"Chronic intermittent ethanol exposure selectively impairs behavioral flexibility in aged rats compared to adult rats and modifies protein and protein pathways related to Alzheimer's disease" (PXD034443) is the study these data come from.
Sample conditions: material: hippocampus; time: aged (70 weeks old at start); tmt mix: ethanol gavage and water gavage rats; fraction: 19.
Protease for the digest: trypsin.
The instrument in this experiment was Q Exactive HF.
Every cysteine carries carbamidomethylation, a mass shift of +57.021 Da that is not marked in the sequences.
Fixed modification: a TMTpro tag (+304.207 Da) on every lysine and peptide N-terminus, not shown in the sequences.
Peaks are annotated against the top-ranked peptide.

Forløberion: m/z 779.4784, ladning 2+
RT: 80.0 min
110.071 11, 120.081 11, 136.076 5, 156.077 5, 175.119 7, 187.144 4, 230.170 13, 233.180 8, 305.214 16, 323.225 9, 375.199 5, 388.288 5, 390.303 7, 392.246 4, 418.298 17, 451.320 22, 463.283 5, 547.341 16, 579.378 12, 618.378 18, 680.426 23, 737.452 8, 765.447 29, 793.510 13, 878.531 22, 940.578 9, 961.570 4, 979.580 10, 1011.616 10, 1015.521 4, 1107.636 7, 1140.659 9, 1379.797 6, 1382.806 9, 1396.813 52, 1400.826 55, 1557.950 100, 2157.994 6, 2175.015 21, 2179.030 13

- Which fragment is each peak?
  y1 +K at 451.320 | y2 +Q at 579.378 | y3 +T at 680.426 | y4 +L at 793.510 | y5 +F at 940.578 | y6 +A at 1011.616 | y7 +E at 1140.659 | b1 +L at 418.298 | b2 +E at 547.341 | b3 +A at 618.378 | b4 +F at 765.447 | b5 +L at 878.531 | b6 +T at 979.580 | b7 +Q at 1107.636 | b6-H2O at 961.570 | a1 at 390.303 | a4 at 737.452 | precursor at 1557.950 | Imm-F at 120.081 | tag ion at 305.214

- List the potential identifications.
  LEAFLTQK
Conf.: 99%

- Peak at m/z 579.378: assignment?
  m/z 579.378, ion y2, the last 2 residues (QK), charge 1+.

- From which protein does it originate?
  Dual specificity mitogen-activated protein kinase kinase 1 (Map2k1, Q01986), residues 50 to 57; the same sequence is also encoded elsewhere (other genes: 1).

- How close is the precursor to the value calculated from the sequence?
  Computed m/z 779.4784, giving 0.0 ppm error.

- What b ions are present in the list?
  b1, b2, b3, b4, b5, b6 and b7.